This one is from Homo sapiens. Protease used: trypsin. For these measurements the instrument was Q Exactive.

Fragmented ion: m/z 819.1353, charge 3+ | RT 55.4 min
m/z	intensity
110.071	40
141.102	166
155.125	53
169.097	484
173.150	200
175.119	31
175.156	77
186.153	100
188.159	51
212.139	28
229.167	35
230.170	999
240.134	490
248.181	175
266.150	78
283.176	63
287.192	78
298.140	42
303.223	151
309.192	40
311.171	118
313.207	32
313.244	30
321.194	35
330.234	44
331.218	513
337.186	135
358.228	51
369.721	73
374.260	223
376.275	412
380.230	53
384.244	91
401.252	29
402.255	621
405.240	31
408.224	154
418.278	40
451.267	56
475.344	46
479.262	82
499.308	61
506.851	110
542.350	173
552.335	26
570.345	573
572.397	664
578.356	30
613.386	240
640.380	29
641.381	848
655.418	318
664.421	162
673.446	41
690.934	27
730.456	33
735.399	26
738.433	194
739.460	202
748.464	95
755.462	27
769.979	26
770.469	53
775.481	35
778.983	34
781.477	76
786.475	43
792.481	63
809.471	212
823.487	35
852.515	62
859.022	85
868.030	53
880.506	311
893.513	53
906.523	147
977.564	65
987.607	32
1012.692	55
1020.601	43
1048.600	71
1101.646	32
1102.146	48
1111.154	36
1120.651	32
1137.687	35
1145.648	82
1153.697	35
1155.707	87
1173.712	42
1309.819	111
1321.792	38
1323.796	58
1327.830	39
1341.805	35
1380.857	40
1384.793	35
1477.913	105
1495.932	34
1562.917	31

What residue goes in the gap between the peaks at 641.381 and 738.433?
The gap amounts to 97.052; the matching residue is proline (P) at residue mass 97.053.

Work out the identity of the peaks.
376.275 y1 +K[+229.1629] | 475.344 y2 +V | 572.397 y3 +P | 331.218 b1 +[+229.1629]-T | 402.255 b2 +A | 499.308 b3 +P | 570.345 b4 +A | 641.381 b5 +A | 738.433 b6 +P | 809.471 b7 +A | 880.506 b8 +A | 977.564 b9 +P | 1048.600 b10 +A | 1145.648 b11 +P | 735.399 y4-H2O | 1012.692 y5-H3PO4 | 506.851 y5-H3PO4 2+ | 1309.819 y8-H3PO4 | 655.418 y8-H3PO4 2+ | 1380.857 y9-H3PO4 | 690.934 y9-H3PO4 2+ | 1477.913 y10-H3PO4 | 739.460 y10-H3PO4 2+ | 859.022 y13-H3PO4 2+ | 384.244 b2-H2O | 552.335 b4-H2O | 893.513 b15-H3PO4 2+ | 303.223 a1 | 374.260 a2 | 542.350 a4 | 613.386 a5 | 781.477 a7 | 852.515 a8 | 1020.601 a10 | 786.475 p-H3PO4 3+ | 141.102 int(AP-CO) | 169.097 int(AP) | 240.134 int(APA) | 266.150 int(PAP) | 298.140 int(PAE) | 311.171 int(APAA) | 337.186 int(PAAP) | 408.224 int(PAAPA) | 479.262 int(PAAPAA) | 823.487 int(PAPAEK[+229.1629]) | 230.170 tag ion

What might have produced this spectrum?
[+229.1629]-TAPAAPAAPAPAEK[+229.1629]T[+79.9663]PVK[+229.1629]
ID confidence: high